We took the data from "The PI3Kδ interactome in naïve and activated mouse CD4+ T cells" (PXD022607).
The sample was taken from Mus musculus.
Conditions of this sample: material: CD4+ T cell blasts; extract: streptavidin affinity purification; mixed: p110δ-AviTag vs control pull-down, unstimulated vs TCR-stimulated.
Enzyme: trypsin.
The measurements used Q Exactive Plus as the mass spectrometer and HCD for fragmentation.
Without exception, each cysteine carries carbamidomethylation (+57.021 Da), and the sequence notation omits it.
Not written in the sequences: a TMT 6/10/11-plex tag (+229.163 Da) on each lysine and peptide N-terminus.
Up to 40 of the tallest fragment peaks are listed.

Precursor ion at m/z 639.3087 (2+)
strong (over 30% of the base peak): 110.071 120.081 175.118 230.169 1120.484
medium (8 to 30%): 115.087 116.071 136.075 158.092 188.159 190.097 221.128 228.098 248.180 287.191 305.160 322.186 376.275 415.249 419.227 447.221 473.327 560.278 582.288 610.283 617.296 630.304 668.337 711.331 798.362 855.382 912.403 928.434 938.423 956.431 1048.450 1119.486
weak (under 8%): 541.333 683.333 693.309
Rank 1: GCYTSGTFR
Confidence: firm, 99%
Modifications: only the fixed ones
Molecular formula: C52[13C]4H85N14[15N]O17S
Intensity explained: 65%
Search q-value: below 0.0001
Protein match: DNA replication licensing factor MCM3 (Mcm3, P25206)
Measured neutral mass: 1276.603 Da
Order not shown by the fragments: none
Matched peaks: 120.08 = immonium F | 136.08 = immonium Y | 158.09 = y1-NH3+ | 175.12 = y1+ | 230.17 = whole tag | 287.19 = b1+ | 305.16 = y2-NH3+ | 322.19 = y2+ | 419.23 = a2+ | 447.22 = b2+ | 582.29 = a3+ | 610.28 = b3+ | 630.30 = precursor-H2O++ | 668.34 = y6+ | 683.33 = a4+ | 711.33 = b4+ | 798.36 = b5+ | 855.38 = b6+ | 928.43 = a7+ | 938.42 = b7-H2O+ | 956.43 = b7+